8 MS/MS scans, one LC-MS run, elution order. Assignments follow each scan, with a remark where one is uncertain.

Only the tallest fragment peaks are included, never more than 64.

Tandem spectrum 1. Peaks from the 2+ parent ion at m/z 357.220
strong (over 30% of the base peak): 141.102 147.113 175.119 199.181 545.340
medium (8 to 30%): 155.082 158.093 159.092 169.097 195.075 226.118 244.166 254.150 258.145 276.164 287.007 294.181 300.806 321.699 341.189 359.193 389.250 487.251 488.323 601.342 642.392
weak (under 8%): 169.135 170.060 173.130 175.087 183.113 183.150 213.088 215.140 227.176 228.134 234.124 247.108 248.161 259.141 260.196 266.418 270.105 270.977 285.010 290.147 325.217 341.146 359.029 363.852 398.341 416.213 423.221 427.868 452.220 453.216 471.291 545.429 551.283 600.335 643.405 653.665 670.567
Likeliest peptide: APGVITR
How sure: 0.99
Next best: none close
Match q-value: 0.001
Precursor neutral mass: 712.425 Da
Ion assignments:
a2	141.10
y1-NH3	158.09
b2	169.10
y1	175.12
b3	226.12
internal PGV	254.15
y2-NH3	259.14
y2	276.16
y6²⁺	321.70
y3	389.25
y4-NH3	471.29
y4	488.32
y5	545.34
y6	642.39

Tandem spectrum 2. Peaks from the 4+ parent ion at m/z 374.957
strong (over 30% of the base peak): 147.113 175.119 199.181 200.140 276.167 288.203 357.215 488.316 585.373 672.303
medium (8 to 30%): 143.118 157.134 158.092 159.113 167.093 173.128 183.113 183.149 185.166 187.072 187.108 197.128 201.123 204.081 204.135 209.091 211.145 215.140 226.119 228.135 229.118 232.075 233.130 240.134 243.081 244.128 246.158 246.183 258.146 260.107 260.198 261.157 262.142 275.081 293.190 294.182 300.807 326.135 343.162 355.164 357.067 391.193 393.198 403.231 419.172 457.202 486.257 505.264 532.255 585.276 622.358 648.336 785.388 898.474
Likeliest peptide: LIDKEIISH[Carbamidomethyl]DTR
How sure: 0.75
Next best: none close
Precursor neutral mass: 1495.799 Da
Ion assignments:
y1-NH3	158.09
y1	175.12
a2	199.18
y2	276.17
internal IDK	357.22
y3	391.19
y6²⁺	393.20
internal IDKE	486.26
y4	585.28
y5	672.30
y6	785.39
y7	898.47

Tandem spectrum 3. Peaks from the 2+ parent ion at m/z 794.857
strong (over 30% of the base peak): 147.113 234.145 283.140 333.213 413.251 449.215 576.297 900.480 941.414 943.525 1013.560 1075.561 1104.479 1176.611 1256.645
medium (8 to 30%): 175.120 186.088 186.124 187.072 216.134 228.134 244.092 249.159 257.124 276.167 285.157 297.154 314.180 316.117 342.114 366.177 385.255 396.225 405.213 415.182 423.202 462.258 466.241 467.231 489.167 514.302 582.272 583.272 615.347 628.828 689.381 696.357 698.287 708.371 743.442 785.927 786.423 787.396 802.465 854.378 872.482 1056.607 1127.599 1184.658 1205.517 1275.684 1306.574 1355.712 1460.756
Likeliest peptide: [Delta:H(2)C(2)]-AGQTTYSGVTDC[Carbamidomethyl]FR
How sure: 0.75
Next best: none close
Precursor neutral mass: 1587.699 Da
Ion assignments:
y1	175.12
b3	283.14
b4-H2O	366.18
b5-H2O	467.23
y5	698.29
y7	854.38
y8	941.41
y9	1104.48
y10	1205.52
y11	1306.57

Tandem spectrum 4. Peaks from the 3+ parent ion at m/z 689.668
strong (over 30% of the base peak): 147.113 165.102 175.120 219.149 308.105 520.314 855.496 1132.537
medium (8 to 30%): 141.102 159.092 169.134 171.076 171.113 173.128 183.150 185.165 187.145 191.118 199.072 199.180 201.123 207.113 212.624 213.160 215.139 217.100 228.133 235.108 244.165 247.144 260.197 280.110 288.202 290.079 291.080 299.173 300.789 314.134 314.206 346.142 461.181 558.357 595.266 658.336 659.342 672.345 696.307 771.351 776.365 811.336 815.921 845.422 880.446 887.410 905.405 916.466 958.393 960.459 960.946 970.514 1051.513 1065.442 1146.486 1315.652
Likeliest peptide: FC[Carbamidomethyl]ETTIGC[Carbamidomethyl]KDPAQ[Deamidated]GQLLK
How sure: 0.95
Next best: none close
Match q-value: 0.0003
Protein: Glycerol-3-phosphate dehydrogenase [NAD(+)], cytoplasmic (Gpd1, O35077)
Precursor neutral mass: 2065.982 Da
Ion assignments:
y1	147.11
y3²⁺	187.15
y2	260.20
a2	280.11
internal GQL	299.17
b2	308.11
internal GC[Carbamidomethyl]KD	461.18
y5	558.36
y12²⁺	658.34
y15²⁺	815.92
y8	855.50
y16²⁺	880.45
y17²⁺	960.46
b17²⁺	960.95
y9	970.51
y12	1315.65

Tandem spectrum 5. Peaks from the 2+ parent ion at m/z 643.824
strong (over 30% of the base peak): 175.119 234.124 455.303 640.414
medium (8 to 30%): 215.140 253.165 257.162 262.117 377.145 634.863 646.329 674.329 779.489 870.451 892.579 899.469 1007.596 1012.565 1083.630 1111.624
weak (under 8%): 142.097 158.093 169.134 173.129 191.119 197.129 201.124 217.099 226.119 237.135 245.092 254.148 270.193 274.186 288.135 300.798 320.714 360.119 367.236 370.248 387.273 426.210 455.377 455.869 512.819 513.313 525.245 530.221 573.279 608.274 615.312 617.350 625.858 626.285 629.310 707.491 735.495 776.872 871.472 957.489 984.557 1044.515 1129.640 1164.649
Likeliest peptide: ELSSPVTFPD[Dehydrated]GR
How sure: 0.85
Next best: none close
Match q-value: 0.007
Precursor neutral mass: 1285.633 Da
Ion assignments:
y1-NH3	158.09
y1	175.12
a2	215.14
y4	426.21
y5	573.28
y6	674.33
y8	870.45
y9	957.49
y10	1044.52

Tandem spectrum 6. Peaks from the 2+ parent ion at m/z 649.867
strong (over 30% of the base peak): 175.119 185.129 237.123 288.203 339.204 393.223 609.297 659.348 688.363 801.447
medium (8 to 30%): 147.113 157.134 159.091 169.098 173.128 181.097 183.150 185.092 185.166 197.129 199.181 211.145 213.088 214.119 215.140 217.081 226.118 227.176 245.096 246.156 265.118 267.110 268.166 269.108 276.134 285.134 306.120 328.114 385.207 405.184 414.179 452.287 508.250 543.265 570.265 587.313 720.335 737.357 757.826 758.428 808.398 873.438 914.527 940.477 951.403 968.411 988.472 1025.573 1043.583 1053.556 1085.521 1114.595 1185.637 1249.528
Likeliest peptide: IAAT[Formyl]ILTSPDLR
How sure: 0.90
Next best: none close
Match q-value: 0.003
Precursor neutral mass: 1297.719 Da
Ion assignments:
a2	157.13
y1	175.12
b2	185.13
y2	288.20
b4	385.21
y5	587.31
y6	688.36
y7	801.45
y8	914.53
y9-H2O	1025.57
y9	1043.58
y10	1114.60
y11	1185.64

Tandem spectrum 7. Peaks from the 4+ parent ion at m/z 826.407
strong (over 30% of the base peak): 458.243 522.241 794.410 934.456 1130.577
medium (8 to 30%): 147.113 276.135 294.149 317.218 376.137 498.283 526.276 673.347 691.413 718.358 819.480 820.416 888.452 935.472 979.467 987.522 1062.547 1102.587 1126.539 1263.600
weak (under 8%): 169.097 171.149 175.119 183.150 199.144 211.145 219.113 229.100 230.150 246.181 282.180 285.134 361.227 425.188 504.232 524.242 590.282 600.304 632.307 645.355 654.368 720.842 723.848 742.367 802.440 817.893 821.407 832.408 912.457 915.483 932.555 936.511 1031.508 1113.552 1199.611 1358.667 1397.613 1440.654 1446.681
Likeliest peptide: unknown
Precursor neutral mass: 3301.599 Da

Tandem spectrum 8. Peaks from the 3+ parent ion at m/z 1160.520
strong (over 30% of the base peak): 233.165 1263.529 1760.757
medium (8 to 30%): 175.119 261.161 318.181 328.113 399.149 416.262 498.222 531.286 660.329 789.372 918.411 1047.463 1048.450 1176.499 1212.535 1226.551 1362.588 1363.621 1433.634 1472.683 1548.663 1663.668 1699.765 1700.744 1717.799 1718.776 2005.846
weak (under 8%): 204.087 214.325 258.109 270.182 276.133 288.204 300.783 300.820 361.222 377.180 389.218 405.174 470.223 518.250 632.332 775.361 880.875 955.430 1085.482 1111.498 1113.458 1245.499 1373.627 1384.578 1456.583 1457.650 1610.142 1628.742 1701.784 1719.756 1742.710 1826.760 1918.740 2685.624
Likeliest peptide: LFGAEAADQWHFVSSAPDDAVSEEEEEDQLR at M+2
How sure: 0.99
Next best: none close
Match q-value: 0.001
Protein: Peroxisomal leader peptide-processing protease (Tysnd1, F7FC90)
Precursor neutral mass: 3478.538 Da (M+2 peak)
Ion assignments:
y1	175.12
a2	233.17
internal GAE	258.11
b2	261.16
internal FGA	276.13
y2	288.20
b3	318.18
internal PDD	328.11
a4	361.22
b4	389.22
internal APDD	399.15
internal FGAE	405.17
y3	416.26
internal PDDAV	498.22
y4	531.29
b7	660.33
b8	775.36
y6	789.37
y15²⁺	880.88
y7	918.41
y8	1047.46
y9	1176.50
b11	1226.55
y10-H2O	1245.50
y10	1263.53
y11	1362.59
b12	1373.63
y12	1433.63
b13	1472.68
y13	1548.66
b15-H2O	1628.74
y14	1663.67
b16-H2O	1699.77
b16-NH3	1700.74
b16	1717.80
y15-H2O	1742.71
y15	1760.76
y18	2005.85

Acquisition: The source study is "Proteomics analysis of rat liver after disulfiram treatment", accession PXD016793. Taxonomy: Rattus norvegicus. Sample conditions: strain: Sprague-Dawley; material: liver; treatment: disulfiram; dose: 100 mg/kg body weight; medium: standard diet; time: 12 weeks. Digestion: trypsin. Instrument: Q Exactive, HCD.